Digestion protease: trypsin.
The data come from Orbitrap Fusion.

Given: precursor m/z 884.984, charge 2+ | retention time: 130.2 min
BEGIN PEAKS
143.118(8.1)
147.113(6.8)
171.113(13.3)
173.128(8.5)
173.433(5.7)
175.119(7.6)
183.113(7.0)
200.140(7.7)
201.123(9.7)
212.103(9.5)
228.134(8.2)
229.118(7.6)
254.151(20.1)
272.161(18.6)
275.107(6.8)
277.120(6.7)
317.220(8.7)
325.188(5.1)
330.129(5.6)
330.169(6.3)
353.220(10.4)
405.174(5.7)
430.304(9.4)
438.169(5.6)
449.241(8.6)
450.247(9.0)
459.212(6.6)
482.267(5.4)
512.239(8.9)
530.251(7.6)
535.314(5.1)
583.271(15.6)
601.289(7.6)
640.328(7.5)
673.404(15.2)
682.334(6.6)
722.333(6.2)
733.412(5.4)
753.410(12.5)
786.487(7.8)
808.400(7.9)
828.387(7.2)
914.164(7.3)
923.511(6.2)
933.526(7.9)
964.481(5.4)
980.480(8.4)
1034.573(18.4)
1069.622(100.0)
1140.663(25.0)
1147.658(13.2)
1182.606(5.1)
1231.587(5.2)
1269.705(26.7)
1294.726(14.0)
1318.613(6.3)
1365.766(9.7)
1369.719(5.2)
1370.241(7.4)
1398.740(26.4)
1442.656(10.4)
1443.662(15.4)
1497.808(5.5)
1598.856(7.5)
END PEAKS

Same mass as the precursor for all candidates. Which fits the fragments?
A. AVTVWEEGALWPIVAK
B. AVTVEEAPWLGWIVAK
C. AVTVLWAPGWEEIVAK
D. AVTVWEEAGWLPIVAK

AVTVEEAPWLGWIVAK, choice B.

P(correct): 99%
Identified fragments:
- 143.118: a2
- 147.113: y1
- 171.113: b2
- 200.140: y2-H2O
- 201.123: y2-NH3
- 229.118: int VE
- 254.151: b3-H2O
- 272.161: b3
- 317.220: y3
- 330.129: int EEA
- 330.169: int TVE
- 353.220: b4-H2O
- 430.304: y4
- 459.212: int TVEE
- 482.267: b5-H2O
- 535.314: y9^2+
- 640.328: int PWLGW
- 673.404: y6
- 682.334: b7-H2O
- 753.410: int PWLGWI
- 786.487: y7
- 1069.622: y9
- 1140.663: y10
- 1269.705: y11
- 1398.740: y12
- 1497.808: y13
- 1598.856: y14